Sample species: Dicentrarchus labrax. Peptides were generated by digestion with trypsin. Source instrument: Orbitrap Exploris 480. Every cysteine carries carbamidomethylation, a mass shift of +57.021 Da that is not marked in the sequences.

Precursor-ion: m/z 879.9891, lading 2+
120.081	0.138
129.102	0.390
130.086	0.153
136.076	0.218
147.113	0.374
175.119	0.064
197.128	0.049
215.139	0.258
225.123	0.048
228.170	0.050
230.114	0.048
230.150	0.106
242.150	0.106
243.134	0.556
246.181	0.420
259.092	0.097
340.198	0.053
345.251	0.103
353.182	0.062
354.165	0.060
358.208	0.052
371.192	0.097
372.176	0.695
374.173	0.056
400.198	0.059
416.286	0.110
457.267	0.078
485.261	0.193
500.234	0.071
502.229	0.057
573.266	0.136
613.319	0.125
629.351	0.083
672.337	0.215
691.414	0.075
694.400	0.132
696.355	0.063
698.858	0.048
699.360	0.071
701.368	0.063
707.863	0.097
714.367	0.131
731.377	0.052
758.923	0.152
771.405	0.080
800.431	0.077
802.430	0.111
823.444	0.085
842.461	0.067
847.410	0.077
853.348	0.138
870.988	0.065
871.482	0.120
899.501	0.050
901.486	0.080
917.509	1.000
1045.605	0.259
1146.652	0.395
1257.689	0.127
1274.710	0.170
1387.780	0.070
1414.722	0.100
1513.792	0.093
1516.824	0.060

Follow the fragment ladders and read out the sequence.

The precursor is at m/z 879.9891, its charge is 2+, and its neutral mass is 1757.964 Da.

Here is the y series, read from the C-terminus and starting from water plus a proton (19.018):
y1 147.113: +128.095 = K
y2 246.181: +99.068 = V
y3 345.251: +99.070 = V
y4 416.286: +71.035 = A
y6 691.414: +275.128 = possibly F + Q, or K + M(+15.99) (order not shown)
y8 917.509: +226.095 = possibly E + P (order not shown)
y9 1045.605: +128.096 = K
y10 1146.652: +101.047 = T
y11 1274.710: +128.058 = Q
y13 1516.824: +242.114 = possibly E + L/I, or N + Q (order not shown)
Remainder from the last y ion to MH+: 242.15 = possibly K + N (order not shown)

From a start of one proton (1.007), the b ions read from the N-terminal end:
b2 243.134: +242.127 = possibly E + L/I, or K + N (order not shown)
b3 372.176: +129.042 = E
b4 485.261: +113.085 = L/I
b5 613.319: +128.058 = Q
b6 714.367: +101.048 = T
b7 842.461: +128.094 = K
b(n) 1414.722: +572.261 = a gap, left open
b(n) 1513.792: +99.070 = V
Last b ion to MH+ minus water: 227.17 = possibly K + V (order not shown)

Together the steps give <gap 242.127>ELQTK<gap 226.095><gap 275.128>AVVK, with each open stretch written as its mass. L is written for L/I.

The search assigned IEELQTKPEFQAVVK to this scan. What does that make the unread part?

- IE: calculated 242.127, observed 242.127
- PE: calculated 226.095, observed 226.095
- FQ: calculated 275.127, observed 275.128
Total: 1757.956 Da calculated, 1757.964 Da from the precursor.

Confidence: 99%
Annotated peaks:
917.509,y8
372.176,b3
243.134,b2
246.181,y2
1146.652,y10
129.102,y1-H2O
147.113,y1
1045.605,y9
215.139,a2
672.337,int PEFQAV
485.261,b4
1274.710,y11
130.086,y1-NH3
758.923,y13++
120.081,imm. F
573.266,int PEFQA
694.400,y12++
714.367,b6
1257.689,y11-NH3
613.319,b5
871.482,precursor-H2O++ M+1
416.286,y4
230.150,int TK
242.150,int LQ
345.251,y3
1414.722,b12
707.863,b12++
259.092,int EE
371.192,int ELQ
1513.792,b13
823.444,y14++
629.351,y11-NH3++
457.267,a4
691.414,y6
699.360,b12-H2O++ M+1
500.234,int EELQ
842.461,b7
870.988,precursor-H2O++
696.355,b6-H2O
353.182,int ELQ-H2O
1516.824,y13
354.165,b3-H2O
502.229,int PEFQ
374.173,int PEF
340.198,int QTK-H2O
358.208,int QTK
228.170,y2-H2O
899.501,y8-H2O
225.123,b2-H2O
230.114,int QT
698.858,b12-H2O++